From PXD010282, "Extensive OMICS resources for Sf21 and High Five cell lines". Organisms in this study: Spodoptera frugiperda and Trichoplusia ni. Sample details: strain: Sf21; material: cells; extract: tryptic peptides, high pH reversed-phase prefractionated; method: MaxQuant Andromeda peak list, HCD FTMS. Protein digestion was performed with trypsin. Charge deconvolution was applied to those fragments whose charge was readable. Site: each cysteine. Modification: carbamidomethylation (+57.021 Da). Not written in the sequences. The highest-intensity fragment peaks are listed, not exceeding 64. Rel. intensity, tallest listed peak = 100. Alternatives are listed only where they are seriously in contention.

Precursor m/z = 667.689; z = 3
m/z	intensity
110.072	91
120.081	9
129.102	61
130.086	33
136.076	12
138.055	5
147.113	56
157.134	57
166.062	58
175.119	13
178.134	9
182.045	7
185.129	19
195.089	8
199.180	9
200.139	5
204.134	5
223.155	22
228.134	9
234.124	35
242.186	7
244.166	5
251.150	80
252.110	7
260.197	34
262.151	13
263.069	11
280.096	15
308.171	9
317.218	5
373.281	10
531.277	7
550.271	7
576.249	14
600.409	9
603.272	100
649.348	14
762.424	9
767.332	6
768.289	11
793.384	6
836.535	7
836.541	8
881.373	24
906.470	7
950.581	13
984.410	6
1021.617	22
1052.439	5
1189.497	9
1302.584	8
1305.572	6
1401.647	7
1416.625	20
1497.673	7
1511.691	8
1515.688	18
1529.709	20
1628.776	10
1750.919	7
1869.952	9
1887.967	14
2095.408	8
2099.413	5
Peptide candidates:
- IHGTDENNVANHVQVILK (0.99)
Chemical formula: C86H141N27O28
Monoisotopic mass: 2000.0439 Da
Bond coverage: 14 of 17
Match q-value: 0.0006
Protein: SFRICE_038954 (SFRICE_038954, A0A2H1X1G0)
Taxon: Spodoptera frugiperda
Precursor neutral mass: 2000.045 Da
Identified fragments: 110.072 = imm(H), 129.102 = y1-H2O, 130.086 = y1-NH3, 147.113 = y1, 195.089 = int HG, 200.139 = int VQ-CO, 223.155 = a2, 228.134 = int VQ, 242.186 = y2-H2O, 251.150 = b2, 252.110 = int NH, 260.197 = y2, 308.171 = b3, 373.281 = y3, 600.409 = y5, 767.332 = b7, 836.535 = y7, 881.373 = b8, 950.581 = y8, 1021.617 = y9, 1302.584 = b12, 1401.647 = b13, 1511.691 = b14-H2O, 1529.709 = b14, 1628.776 = b15, 1750.919 = y16, 1869.952 = y17-H2O, 1887.967 = y17